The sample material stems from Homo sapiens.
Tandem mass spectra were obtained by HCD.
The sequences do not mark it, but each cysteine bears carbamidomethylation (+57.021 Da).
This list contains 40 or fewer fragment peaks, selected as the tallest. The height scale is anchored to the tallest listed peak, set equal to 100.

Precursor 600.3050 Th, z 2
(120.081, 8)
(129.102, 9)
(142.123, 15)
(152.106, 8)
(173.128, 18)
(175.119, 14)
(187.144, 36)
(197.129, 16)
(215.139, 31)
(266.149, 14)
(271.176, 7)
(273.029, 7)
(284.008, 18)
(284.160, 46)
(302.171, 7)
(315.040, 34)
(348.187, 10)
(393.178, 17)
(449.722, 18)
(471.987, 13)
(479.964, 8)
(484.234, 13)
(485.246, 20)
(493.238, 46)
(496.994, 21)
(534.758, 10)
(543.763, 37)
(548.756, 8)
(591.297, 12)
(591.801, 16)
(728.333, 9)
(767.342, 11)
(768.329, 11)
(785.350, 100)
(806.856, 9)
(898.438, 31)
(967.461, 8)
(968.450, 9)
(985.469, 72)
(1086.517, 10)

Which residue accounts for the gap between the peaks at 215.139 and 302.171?
The gap amounts to 87.032; the matching residue is serine (S) at residue mass 87.032.

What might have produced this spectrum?
LTSLGQDHNSK (high, 99%)

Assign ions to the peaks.
y3 (348.187), y4 (485.246), y6 (728.333), y7 (785.350), y7^2 (393.178), y8 (898.438), y8^2 (449.722), y9 (985.469), y9^2 (493.238), y10 (1086.517), y10^2 (543.763), b2 (215.139), b3 (302.171), y1-H2O (129.102), y7-H2O (767.342), y7-NH3 (768.329), y9-H2O (967.461), y9-NH3 (968.450), y9-H2O^2 (484.234), y10-H2O^2 (534.758), b2-H2O (197.129), b3-H2O (284.160), a2 (187.144), parent-H2O^2 (591.297), parent-H2O^2 13C (591.801)

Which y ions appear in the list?
y3, y4, y6, y7, y8, y9 and y10.

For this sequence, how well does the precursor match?
Computed m/z 600.3044, giving +1.0 ppm error.